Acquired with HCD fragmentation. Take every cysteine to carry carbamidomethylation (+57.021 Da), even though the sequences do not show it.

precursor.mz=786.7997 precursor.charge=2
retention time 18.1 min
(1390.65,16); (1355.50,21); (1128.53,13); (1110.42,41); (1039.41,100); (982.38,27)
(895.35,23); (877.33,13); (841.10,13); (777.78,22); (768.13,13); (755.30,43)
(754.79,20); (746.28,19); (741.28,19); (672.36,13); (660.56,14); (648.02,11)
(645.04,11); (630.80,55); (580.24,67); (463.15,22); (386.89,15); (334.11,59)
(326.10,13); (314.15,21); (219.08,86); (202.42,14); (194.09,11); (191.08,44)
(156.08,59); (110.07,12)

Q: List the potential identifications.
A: M(ox)ADEAGSEADHEGTH
Probability: 99%
Alternatives: none close

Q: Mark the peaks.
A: 1039.41 = y_10; 219.08 = b_2; 580.24 = y_5; 156.08 = y_1; 334.11 = b_3; 191.08 = a_2; 982.38 = y_9; 895.35 = y_8; 777.78 = parent-H2O++; 463.15 = b_4; 314.15 = y_3; 110.07 = Imm-H

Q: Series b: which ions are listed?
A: b2, b3 and b4.